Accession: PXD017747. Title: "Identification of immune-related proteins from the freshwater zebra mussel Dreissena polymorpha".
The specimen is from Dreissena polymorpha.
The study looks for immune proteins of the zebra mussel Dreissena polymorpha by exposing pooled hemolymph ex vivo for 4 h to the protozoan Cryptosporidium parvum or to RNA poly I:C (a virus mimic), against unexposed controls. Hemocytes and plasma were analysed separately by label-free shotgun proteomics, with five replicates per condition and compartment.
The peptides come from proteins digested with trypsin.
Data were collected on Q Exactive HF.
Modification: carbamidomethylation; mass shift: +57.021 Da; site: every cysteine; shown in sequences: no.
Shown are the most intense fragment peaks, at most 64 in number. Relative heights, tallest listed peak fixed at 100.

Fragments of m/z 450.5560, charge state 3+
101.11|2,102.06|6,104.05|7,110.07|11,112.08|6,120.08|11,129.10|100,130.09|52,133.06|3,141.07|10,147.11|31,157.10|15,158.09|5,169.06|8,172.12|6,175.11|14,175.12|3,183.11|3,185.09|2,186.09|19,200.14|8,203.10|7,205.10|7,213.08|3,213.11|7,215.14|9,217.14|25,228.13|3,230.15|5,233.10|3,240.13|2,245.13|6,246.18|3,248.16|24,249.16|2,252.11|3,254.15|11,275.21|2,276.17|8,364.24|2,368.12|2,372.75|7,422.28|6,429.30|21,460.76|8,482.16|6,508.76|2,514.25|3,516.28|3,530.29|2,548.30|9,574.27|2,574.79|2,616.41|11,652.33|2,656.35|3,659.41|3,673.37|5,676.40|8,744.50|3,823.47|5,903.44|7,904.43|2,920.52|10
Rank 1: TTMINHDDFKK
Reliability: 99%
Mods: none
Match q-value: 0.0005
Stretches of unproven order: N5-H6
Ions assigned:
101.11|2 = K immonium,102.06|6 = ?,104.05|7 = M immonium,110.07|11 = H immonium,112.08|6 = ?,120.08|11 = F immonium,129.10|100 = y1-H2O,130.09|52 = y1-NH3,133.06|3 = ?,141.07|10 = ?,147.11|31 = y1,157.10|15 = ?,158.09|5 = ?,169.06|8 = ?,172.12|6 = ?,175.11|14 = a2,175.12|3 = ?,183.11|3 = ?,185.09|2 = b2-H2O,186.09|19 = ?,200.14|8 = ?,203.10|7 = b2,205.10|7 = ?,213.08|3 = ?,213.11|7 = ?,215.14|9 = ?,217.14|25 = ?,228.13|3 = ?,230.15|5 = ?,233.10|3 = ?,240.13|2 = ?,245.13|6 = ?,246.18|3 = ?,248.16|24 = ?,249.16|2 = ?,252.11|3 = ?,254.15|11 = ?,275.21|2 = y2,276.17|8 = ?,364.24|2 = ?,368.12|2 = int(HDD),372.75|7 = ?,422.28|6 = y3,429.30|21 = ?,460.76|8 = ?,482.16|6 = int(NHDD),508.76|2 = y8^2+,514.25|3 = ?,516.28|3 = ?,530.29|2 = ?,548.30|9 = ?,574.27|2 = ?,574.79|2 = ?,616.41|11 = ?,652.33|2 = y5,656.35|3 = ?,659.41|3 = ?,673.37|5 = ?,676.40|8 = ?,744.50|3 = ?,823.47|5 = ?,903.44|7 = y7,904.43|2 = ?,920.52|10 = ?
Looks chimeric with: ANLEPFKGKDTK, 3+, precursor 449.91. Ions: b2 186.09, y2 248.16, y5 548.30, y6 676.40, y7 823.47, y8 920.52